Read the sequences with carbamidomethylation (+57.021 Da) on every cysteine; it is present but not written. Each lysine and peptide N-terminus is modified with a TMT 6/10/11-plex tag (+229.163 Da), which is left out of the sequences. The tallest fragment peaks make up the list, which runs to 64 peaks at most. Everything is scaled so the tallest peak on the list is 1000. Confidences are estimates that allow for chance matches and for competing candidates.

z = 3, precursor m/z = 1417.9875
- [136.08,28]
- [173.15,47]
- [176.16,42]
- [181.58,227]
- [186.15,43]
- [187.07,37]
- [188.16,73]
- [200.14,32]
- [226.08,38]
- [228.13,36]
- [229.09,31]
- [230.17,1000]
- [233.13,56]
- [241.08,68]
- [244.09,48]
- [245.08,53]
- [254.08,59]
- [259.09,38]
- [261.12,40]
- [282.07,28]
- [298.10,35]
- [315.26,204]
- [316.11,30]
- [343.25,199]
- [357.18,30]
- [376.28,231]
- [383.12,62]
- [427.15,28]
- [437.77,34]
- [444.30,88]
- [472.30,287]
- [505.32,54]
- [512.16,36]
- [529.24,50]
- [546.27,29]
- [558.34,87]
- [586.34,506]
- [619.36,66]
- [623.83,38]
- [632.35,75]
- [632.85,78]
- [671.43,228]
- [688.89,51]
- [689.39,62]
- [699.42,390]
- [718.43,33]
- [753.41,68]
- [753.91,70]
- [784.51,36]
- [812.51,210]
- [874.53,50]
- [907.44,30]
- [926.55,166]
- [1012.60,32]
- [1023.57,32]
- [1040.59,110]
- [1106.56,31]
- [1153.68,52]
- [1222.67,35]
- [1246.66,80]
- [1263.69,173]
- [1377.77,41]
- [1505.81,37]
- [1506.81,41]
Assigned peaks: y1 +K 376.28, y2 +E 505.32, y3 +N 619.36, y4 +V 718.43, y5 +R 874.53, y5++ 437.77, y8 +PYE 1263.69, y8++ 632.35, y9++ +I 688.89, y10 +E 1505.81, y10++ 753.41, b1 +I 343.25, b2 +E 472.30, b3 +N 586.34, b4 +L 699.42, b5 +L 812.51, b6 +N 926.55, b7 +N 1040.59, b8 +L 1153.68, y8-NH3 1246.66, y8-NH3++ 623.83, b7-NH3 1023.57, a1 315.26, a2 444.30, a3 558.34, a4 671.43, a5 784.51, a7 1012.60, int(EG) 187.07, int(NL-CO) 200.14, int(EN-H2O) 226.08, int(NL) 228.13, int(NN) 229.09, int(PY-CO) 233.13, int(EE-H2O) 241.08, int(EN) 244.09, int(DE) 245.08, int(EE) 259.09, int(PY) 261.12, int(EEG-H2O) 298.10, int(EEG) 316.11, int(ENL) 357.18, int(PYER) 546.27, Imm-Y 136.08, tag ion 230.17, y8++ 13C 632.85, y9++ 13C 689.39, y10++ 13C 753.91, y10 13C 1506.81
Suggested sequence: IENLLNNLS[Phospho]S[Phospho]DEEEEGEVVEDEIPYERVNEK - secure
Calculated mass: 4250.9439 Da | Precursor mass error: -0.8 ppm | Intensity explained: 87% | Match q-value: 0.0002 | From protein: RNA-binding protein, putative (PF3D7_0723900, Q8IBL4) | Precursor neutral mass: 4250.941 Da | Order not fixed by the main ion series: S9-D21, P24-E26

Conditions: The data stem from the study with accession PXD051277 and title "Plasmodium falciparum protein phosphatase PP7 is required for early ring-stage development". Source organism: Plasmodium falciparum 3D7. Recorded for this sample: strain: 3D7 DiCre PP7-HA:loxP; material: schizonts (saponin-lysed parasite pellet); medium: RPMI 1640 with Albumax II in human erythrocytes; extract: SMOAC phosphopeptide enrichment, basic reversed-phase fractionation; tmt channels: vehicle (DMSO) vs rapamycin-induced PP7 disruption, 5 each; fraction: fraction 4. Protein cleavage by trypsin. Instrument used: Orbitrap Eclipse. Fragmentation used: HCD.